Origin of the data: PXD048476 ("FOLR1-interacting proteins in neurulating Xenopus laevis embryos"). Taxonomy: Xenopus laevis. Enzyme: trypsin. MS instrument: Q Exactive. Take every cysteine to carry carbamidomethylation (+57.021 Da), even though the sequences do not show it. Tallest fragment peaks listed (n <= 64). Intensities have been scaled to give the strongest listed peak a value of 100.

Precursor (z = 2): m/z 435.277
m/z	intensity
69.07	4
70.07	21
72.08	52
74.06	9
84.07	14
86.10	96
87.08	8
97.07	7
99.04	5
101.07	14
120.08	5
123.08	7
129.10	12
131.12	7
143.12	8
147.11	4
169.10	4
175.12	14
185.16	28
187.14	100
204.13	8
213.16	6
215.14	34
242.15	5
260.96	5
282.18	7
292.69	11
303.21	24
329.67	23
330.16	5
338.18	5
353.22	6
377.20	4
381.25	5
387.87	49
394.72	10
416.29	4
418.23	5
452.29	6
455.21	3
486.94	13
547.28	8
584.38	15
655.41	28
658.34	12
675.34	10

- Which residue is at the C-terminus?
  Lysine (K)

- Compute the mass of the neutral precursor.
  868.539 Da. Working: subtract the proton mass 1.00728 from the m/z, then multiply by 2.

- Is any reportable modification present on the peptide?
  No, none.

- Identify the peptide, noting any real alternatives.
  TIAPALVGK
P(correct): 95%
Alternatives: none found

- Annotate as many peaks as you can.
  70.07 Imm-P, 72.08 Imm-V, 74.06 a1, 86.10 Imm-L/I, 129.10 y1-H2O, 147.11 y1, 169.10 int AP, 185.16 int LV-CO, 187.14 a2, 204.13 y2, 213.16 int LV, 215.14 b2, 282.18 int IAP, 292.69 y6²⁺, 353.22 int IAPA, 381.25 int PALV, 416.29 y4, 584.38 y6, 655.41 y7

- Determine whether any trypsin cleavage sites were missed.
  No site was missed.

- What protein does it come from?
  phosphopyruvate hydratase (XELAEV_18037480mg, A0A974CCP2), residues 121 to 129; the same sequence is also encoded elsewhere (other genes: 2).

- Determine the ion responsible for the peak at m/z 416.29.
  The peak at m/z 416.29 belongs to y4, i.e. the last 4 residues (LVGK), charge 1+.